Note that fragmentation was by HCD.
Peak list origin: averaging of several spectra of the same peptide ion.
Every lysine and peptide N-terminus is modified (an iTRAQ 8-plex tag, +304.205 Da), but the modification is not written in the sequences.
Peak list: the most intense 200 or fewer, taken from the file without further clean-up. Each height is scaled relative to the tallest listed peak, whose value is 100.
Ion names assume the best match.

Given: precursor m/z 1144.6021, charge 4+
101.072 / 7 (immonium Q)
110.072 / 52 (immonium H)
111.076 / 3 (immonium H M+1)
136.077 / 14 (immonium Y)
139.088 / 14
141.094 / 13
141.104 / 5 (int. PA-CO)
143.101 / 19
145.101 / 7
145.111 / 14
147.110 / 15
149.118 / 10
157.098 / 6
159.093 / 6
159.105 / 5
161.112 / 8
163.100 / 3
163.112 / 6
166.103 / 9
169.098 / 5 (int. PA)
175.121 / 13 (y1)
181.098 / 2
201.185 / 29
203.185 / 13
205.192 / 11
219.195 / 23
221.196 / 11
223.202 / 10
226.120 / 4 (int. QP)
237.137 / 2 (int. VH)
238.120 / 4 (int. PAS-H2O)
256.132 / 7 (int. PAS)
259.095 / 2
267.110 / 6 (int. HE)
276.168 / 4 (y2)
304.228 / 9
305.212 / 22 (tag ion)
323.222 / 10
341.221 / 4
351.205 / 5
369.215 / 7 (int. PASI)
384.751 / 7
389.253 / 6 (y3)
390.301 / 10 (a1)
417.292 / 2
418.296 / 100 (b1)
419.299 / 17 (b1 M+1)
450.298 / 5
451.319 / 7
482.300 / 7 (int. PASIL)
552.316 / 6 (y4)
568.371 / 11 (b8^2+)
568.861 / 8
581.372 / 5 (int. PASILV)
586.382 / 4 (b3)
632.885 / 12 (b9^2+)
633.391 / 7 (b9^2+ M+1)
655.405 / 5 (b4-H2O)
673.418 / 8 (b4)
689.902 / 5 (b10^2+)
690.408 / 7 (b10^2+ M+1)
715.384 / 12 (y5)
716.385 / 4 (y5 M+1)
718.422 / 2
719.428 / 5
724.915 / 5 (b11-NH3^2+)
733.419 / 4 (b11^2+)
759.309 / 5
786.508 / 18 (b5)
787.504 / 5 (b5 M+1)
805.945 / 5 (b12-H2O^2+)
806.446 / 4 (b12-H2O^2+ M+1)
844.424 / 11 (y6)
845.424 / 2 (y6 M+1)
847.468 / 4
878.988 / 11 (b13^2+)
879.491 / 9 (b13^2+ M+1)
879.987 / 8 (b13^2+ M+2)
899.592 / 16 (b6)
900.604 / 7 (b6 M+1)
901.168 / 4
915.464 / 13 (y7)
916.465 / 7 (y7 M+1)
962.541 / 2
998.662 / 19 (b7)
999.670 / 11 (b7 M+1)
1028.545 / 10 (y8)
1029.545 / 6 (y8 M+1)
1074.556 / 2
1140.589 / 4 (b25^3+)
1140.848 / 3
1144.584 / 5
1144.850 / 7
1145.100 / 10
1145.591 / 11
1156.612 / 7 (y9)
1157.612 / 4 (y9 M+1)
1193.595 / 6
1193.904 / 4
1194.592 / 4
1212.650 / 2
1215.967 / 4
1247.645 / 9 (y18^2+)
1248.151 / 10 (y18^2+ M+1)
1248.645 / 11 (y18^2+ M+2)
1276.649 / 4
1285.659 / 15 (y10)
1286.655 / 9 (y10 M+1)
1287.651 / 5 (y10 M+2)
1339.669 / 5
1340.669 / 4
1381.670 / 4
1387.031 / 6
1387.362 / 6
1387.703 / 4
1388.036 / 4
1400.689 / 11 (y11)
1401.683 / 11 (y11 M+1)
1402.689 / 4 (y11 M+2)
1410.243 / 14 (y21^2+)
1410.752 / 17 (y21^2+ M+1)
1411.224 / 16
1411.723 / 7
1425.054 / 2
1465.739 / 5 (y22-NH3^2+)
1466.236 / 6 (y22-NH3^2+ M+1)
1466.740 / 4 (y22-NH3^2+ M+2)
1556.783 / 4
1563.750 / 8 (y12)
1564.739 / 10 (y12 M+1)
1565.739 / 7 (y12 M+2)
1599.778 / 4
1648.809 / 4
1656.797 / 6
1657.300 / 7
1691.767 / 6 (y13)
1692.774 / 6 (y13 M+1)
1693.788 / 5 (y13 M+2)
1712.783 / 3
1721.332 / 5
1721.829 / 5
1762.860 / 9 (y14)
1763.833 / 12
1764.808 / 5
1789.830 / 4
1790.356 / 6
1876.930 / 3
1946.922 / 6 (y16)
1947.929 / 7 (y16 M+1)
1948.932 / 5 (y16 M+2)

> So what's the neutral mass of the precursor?
First m/z − 1.00728, then × 4: 4574.379 Da.

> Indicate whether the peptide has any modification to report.
No reportable modification.

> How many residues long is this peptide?
34 residues.

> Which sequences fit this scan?
LPASILVHENSYQPLDKDALAQYDEQLAEYYLTR
Match confidence: 0.99

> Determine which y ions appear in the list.
y1, y2, y3, y4, y5, y6, y7, y8, y9, y10, y11, y12, y13, y14, y16, y18 and y21.

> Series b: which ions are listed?
b1, b3, b4, b5, b6, b7, b8, b9, b10, b11, b13 and b25.

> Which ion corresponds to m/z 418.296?
At m/z 418.296 the ion is b1, which denotes the first residue (L), charge 1+.